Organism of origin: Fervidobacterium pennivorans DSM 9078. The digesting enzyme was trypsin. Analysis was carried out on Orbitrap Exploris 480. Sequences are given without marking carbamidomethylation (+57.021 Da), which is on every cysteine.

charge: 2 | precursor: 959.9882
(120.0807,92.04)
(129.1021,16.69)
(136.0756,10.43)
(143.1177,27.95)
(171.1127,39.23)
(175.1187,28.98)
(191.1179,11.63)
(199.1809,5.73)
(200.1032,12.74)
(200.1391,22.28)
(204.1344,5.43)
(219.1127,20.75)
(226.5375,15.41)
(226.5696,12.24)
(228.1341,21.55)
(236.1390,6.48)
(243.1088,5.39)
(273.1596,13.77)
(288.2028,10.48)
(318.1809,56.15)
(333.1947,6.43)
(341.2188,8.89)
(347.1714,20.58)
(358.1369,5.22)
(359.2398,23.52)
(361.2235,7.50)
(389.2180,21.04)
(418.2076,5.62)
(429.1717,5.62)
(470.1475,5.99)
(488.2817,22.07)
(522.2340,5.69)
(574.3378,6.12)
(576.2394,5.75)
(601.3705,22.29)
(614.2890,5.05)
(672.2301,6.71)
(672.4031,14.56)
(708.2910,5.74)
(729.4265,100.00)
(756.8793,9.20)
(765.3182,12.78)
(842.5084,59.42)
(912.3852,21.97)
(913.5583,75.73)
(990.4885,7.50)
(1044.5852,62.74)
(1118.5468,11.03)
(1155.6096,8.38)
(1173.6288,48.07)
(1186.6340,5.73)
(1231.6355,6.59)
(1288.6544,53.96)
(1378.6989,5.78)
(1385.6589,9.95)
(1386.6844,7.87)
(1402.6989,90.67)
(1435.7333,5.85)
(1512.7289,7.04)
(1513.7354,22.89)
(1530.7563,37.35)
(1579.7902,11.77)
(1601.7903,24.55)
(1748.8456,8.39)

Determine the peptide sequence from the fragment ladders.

Precursor m/z = 959.9882, charge = 2+, neutral mass = 1917.962 Da.

From a start of water plus a proton (19.018), the y ions read from the C-terminal end:
y1 175.1187: +156.1009 = R
y2 288.2028: +113.0841 = L/I
y3 359.2398: +71.0370 = A
y4 488.2817: +129.0419 = E
y5 601.3705: +113.0888 = L/I
y6 672.4031: +71.0326 = A
y7 729.4265: +57.0234 = G
y8 842.5084: +113.0819 = L/I
y10 1044.5852: +202.0768 = maybe A + M, or D + S, or T + T; order not shown
y11 1173.6288: +129.0436 = E
y12 1288.6544: +115.0256 = D
y13 1402.6989: +114.0445 = N
y14 1530.7563: +128.0574 = Q
y15 1601.7903: +71.0340 = A
Remaining mass between the last y ion and MH+: 317.18 = unidentified residues

Stepping through the b ions from the N-terminus, beginning from a proton (1.007):
b2 171.1127: +170.1054 = maybe A + V, or G + L/I; order not shown
b3 318.1809: +147.0682 = F
b4 389.2180: +71.0371 = A

Sequence with mass gaps: <170.1054>FAQNDE<202.0768>LGALEALR. Any L could be I.

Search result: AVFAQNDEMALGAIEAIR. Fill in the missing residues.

Gap 170.1054 -> AV (170.106)
Gap 202.0768 -> MA (202.078)
Peptide mass: 1917.962 Da (calculated).

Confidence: near certain, 99%
Ion assignments: 729.4265 [y7] | 120.0807 [Imm-F] | 1402.6989 [y13] | 1044.5852 [y10] | 842.5084 [y8] | 318.1809 [b3] | 1288.6544 [y12] | 1173.6288 [y11] | 171.1127 [b2] | 1530.7563 [y14] | 175.1187 [y1] | 143.1177 [a2] | 1601.7903 [y15] | 359.2398 [y3] | 1513.7354 [y14-NH3] | 601.3705 [y5] | 488.2817 [y4] | 389.2180 [b4] | 219.1127 [int(FA)] | 347.1714 [int(FAQ)] | 672.4031 [y6] | 200.1032 [int(AQ)] | 191.1179 [int(FA-CO)] | 288.2028 [y2] | 756.8793 [y14-H2O++] | 1155.6096 [y11-H2O] | 361.2235 [a4] | 429.1717 [int(AQND)] | 243.1088 [int(QN)] | 358.1369 [int(QND)] | 614.2890 [b6-NH3]